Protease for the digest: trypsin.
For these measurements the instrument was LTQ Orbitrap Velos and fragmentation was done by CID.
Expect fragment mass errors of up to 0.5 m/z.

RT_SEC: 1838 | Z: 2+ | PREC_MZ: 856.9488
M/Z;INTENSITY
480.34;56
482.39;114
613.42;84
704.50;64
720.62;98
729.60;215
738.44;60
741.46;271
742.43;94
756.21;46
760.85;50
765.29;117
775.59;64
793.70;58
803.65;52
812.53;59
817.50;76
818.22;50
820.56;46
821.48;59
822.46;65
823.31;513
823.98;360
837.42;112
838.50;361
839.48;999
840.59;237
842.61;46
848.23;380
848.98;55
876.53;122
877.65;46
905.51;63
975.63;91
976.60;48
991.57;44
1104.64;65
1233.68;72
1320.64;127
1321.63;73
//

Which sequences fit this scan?
ALAHSEEVTASQVAATK
Match probability: 0.99

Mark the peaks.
{"480.34": "b5", "704.50": "y7", "720.62": "y14-H2O++", "729.60": "y14++", "738.44": "b7", "765.29": "y15++", "775.59": "y8", "812.53": "y16-H2O++", "821.48": "y16++", "837.42": "b8", "848.23": "precursor-H2O++", "876.53": "y9", "877.65": "y9 isotope", "975.63": "y10", "976.60": "y10 isotope", "991.57": "b10-H2O", "1104.64": "y11", "1233.68": "y12", "1320.64": "y13", "1321.63": "y13 isotope"}

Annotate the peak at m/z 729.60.
The ion at m/z 729.60 is y14++, corresponding to the last 14 residues (HSEEVTASQVAATK), charge 2+.

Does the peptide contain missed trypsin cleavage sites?
Count: 0.